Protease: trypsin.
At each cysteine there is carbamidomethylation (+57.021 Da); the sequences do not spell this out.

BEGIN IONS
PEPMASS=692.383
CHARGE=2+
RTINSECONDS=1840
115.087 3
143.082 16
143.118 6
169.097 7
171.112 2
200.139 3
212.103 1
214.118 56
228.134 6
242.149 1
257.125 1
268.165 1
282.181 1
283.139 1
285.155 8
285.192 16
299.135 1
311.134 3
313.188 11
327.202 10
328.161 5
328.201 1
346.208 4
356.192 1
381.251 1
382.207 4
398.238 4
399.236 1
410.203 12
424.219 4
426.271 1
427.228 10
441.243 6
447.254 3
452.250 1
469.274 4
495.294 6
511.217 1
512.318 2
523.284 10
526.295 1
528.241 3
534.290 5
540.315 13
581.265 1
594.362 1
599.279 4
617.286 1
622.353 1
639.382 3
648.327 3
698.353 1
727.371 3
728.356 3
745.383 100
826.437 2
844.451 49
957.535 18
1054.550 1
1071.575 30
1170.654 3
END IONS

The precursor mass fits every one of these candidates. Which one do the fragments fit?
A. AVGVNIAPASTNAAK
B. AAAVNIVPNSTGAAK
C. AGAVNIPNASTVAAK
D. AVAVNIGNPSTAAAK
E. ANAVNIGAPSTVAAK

Candidate B.

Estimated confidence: 99%
Ion assignments: 346.21 is y4+ | 447.25 is y5+ | 534.29 is y6+ | 648.33 is y7+ | 745.38 is y8+ | 844.45 is y9+ | 957.54 is y10+ | 1071.58 is y11+ | 1170.65 is y12+ | 143.08 is b2+ | 214.12 is b3+ | 313.19 is b4+ | 427.23 is b5+ | 540.32 is b6+ | 639.38 is b7+ | 200.14 is y2-H2O+ | 727.37 is y8-H2O+ | 728.36 is y8-NH3+ | 826.44 is y9-H2O+ | 1054.55 is y11-NH3+ | 410.20 is b5-NH3+ | 523.28 is b6-NH3+ | 622.35 is b7-NH3+ | 115.09 is a2+ | 285.19 is a4+ | 399.24 is a5+ | 512.32 is a6+ | 143.12 is int. AV-CO | 171.11 is int. AV | 212.10 is int. PN | 228.13 is int. NI | 242.15 is int. AAV | 285.16 is int. AVN | 299.14 is int. PNS | 327.20 is int. VNI | 356.19 is int. AAVN | 398.24 is int. AVNI | 426.27 is int. VNIV | 528.24 is int. PNSTGA